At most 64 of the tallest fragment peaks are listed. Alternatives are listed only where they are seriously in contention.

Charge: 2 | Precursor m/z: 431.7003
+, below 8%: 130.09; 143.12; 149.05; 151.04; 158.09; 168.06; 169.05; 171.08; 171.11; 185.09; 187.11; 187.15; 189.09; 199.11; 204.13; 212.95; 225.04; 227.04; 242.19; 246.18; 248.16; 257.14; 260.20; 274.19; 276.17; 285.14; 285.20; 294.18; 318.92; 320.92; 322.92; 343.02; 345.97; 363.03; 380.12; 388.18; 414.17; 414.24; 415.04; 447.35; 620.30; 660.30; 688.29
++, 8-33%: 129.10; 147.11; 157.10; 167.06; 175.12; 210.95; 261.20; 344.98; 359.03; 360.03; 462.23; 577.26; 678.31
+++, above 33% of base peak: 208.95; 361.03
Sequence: SPTDGETR (99%)
Modified residues: none | Formula: C33H55N11O16 | Theoretical neutral mass: 861.3828 Da | Mass error: +3.7 ppm | Observed mass: 861.386 Da
Interpreted peaks:
ion	m/z
a2	157.10
y1-17	158.09
y1	175.12
b2	185.09
y2	276.17
y7^2	388.18
y4	462.23
y5	577.26
y6-18	660.30
y6	678.31

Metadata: Derived from Arabidopsis thaliana. Proteins were cut into peptides with trypsin. The peptides were measured on Q Exactive.